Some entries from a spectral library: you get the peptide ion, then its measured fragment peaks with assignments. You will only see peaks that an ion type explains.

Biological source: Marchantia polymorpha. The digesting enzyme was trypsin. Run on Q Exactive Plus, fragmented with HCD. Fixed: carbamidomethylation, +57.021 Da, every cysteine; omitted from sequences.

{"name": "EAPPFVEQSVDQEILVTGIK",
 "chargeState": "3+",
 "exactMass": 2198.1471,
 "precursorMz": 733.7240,
 "peaks": [[101.071,0.208,"immonium Q"],[102.055,0.232,"a1"],[120.081,0.416,"immonium F"],[129.102,0.214,"y1-H2O"],[130.086,0.230,"y1-NH3"],[147.113,0.447,"y1"],[159.113,0.135,"y3++"],[173.092,0.274,"a2"],[183.076,0.175,"b2-H2O"],[201.087,0.261,"b2"],[201.123,0.187,"y4-NH3++"],[280.130,0.154,"b3-H2O"],[317.218,0.289,"y3"],[371.191,0.149,"int QEI"],[373.134,0.178,"int DQE"],[418.265,0.744,"y4"],[441.251,0.302,"int PPFV"],[491.801,0.186,"y9-H2O++"],[517.338,0.580,"y5"],[524.255,0.158,"b5-H2O"],[542.265,0.247,"b5"],[570.292,0.483,"int PPFVE"],[623.323,0.184,"b6-H2O"],[630.417,1.000,"y6"],[641.331,0.412,"b6"],[698.352,0.392,"int PPFVEQ"],[743.501,0.947,"y7"],[770.377,0.146,"b7"],[872.544,0.568,"y8"],[967.449,0.126,"b9-H2O"],[983.579,0.217,"y9-NH3"],[985.457,0.143,"b9"],[1000.043,0.280,"y18++"],[1098.602,0.182,"y10-NH3"],[1115.627,0.835,"y10"],[1214.687,0.135,"y11"],[1301.729,0.184,"y12"]]}
Match confidence: very strong, 99%

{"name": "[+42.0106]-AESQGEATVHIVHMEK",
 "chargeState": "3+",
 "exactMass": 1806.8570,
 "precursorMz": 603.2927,
 "peaks": [[101.071,0.145,"immonium Q"],[102.055,0.811,"immonium E"],[104.053,0.046,"immonium M"],[110.071,0.120,"immonium H"],[114.055,0.724,"b1"],[129.102,0.140,"y1-H2O"],[130.086,0.074,"y1-NH3"],[147.112,0.183,"y1"],[173.091,0.029,"int AT"],[187.071,0.073,"int GE"],[189.087,0.052,"int ES-CO"],[198.087,0.062,"int SQ-H2O"],[199.071,0.217,"int ES-H2O"],[216.097,0.219,"int SQ"],[217.081,0.041,"int ES"],[243.097,0.460,"b2"],[258.108,0.051,"int GEA"],[258.144,0.094,"y2-H2O"],[273.118,0.037,"int SQG"],[276.155,0.130,"y2"],[302.133,0.062,"a3"],[312.118,0.108,"b3-H2O"],[315.128,0.030,"int QGE"],[327.129,0.103,"int ESQ-H2O"],[330.127,0.104,"b3"],[345.140,0.029,"int ESQ"],[359.155,0.041,"int GEAT"],[407.195,0.161,"y3"],[447.237,0.174,"y7++"],[496.772,0.097,"y8++"],[544.253,0.240,"y4"],[547.296,0.143,"y9++"],[573.807,0.031,"y10-H2O++"],[582.812,0.395,"y10++"],[643.322,0.218,"y5"],[647.334,0.121,"y11++"],[666.835,0.122,"y12-H2O++"],[675.843,1.000,"y12++"],[730.865,0.111,"y13-H2O++"],[731.360,0.442,"y13-NH3++"],[739.872,0.100,"y13++"],[756.407,0.194,"y6"],[774.380,0.074,"y14-H2O++"],[783.388,0.422,"y14++"],[838.905,0.088,"y15-H2O++"],[847.915,0.091,"y15++"],[893.463,0.359,"y7"],[992.529,0.115,"y8"],[1093.575,0.093,"y9"],[1350.679,0.074,"y12"]]}
Match confidence: very strong, 99%

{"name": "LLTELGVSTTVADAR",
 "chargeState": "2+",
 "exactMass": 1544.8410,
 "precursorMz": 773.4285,
 "peaks": [[102.056,0.028,"immonium E"],[171.112,0.042,"int LG"],[175.119,0.130,"y1"],[185.092,0.035,"int TT-H2O"],[187.071,0.027,"int AD"],[197.128,0.039,"int LT-H2O"],[199.180,0.304,"a2"],[203.103,0.054,"int TT"],[213.086,0.062,"int TE-H2O"],[215.139,0.108,"int LT"],[227.175,0.318,"b2"],[231.097,0.233,"int TE"],[243.133,0.070,"int EL"],[246.155,0.484,"y2"],[270.180,0.042,"int LGV"],[300.155,0.037,"int ELG"],[310.210,0.083,"b3-H2O"],[326.170,0.082,"int LTE-H2O"],[328.223,0.121,"b3"],[344.181,0.228,"int LTE"],[361.182,0.036,"y3"],[401.203,0.053,"int TELG"],[429.270,0.058,"a4"],[432.219,0.079,"y4"],[439.253,0.165,"b4-H2O"],[457.263,0.221,"b4"],[531.288,0.079,"y5"],[542.355,0.064,"a5"],[545.292,0.025,"y11++"],[552.339,0.058,"b5-H2O"],[570.352,0.034,"b5"],[609.361,0.051,"b6-H2O"],[627.372,0.036,"b6"],[632.335,0.093,"y6"],[733.379,0.172,"y7"],[764.422,0.036,"parent-H2O++"],[802.399,0.039,"y8-H2O"],[820.415,0.833,"y8"],[919.481,0.269,"y9"],[976.503,1.000,"y10"],[1089.586,0.360,"y11"],[1218.624,0.112,"y12"],[1319.669,0.190,"y13"]]}
Match confidence: very strong, 99%

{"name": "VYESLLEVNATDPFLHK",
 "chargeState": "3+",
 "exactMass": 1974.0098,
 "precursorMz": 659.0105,
 "peaks": [[102.055,0.110,"immonium E"],[110.071,0.074,"immonium H"],[120.081,0.428,"immonium F"],[129.102,0.191,"y1-H2O"],[130.086,0.082,"y1-NH3"],[136.075,1.000,"immonium Y"],[147.112,0.176,"y1"],[173.128,0.084,"int SL-CO"],[199.071,0.060,"int ES-H2O"],[199.180,0.627,"int LL-CO"],[201.123,0.210,"int SL"],[214.118,0.063,"int VN"],[215.139,0.062,"int LE-CO"],[217.081,0.052,"int ES"],[227.175,0.252,"int LL"],[229.117,0.071,"int EV"],[235.143,0.942,"a2"],[243.132,0.174,"int LE"],[251.149,0.049,"int LH"],[263.138,0.333,"b2"],[265.118,0.063,"int YE-CO"],[266.161,0.081,"y2-H2O"],[284.171,0.192,"y2"],[293.112,0.121,"int YE"],[312.154,0.149,"int ESL-H2O"],[314.206,0.071,"int SLL"],[321.191,0.048,"y5++"],[330.165,0.112,"int ESL"],[356.217,0.043,"int LLE"],[362.133,0.047,"int YES-H2O"],[380.146,0.067,"int YES"],[392.181,0.051,"b3"],[397.252,0.108,"y3"],[443.248,0.104,"int ESLL"],[495.271,0.054,"int PFLH"],[571.302,0.047,"y10++"],[641.376,0.569,"y5"],[705.383,0.038,"b6"],[756.402,0.091,"y6"],[857.449,0.187,"y7"],[928.485,0.142,"y8"],[1025.501,0.045,"y9-NH3"],[1042.529,0.323,"y9"],[1141.595,0.170,"y10"],[1270.635,0.127,"y11"],[1383.734,0.062,"y12"]]}
Match confidence: very strong, 99%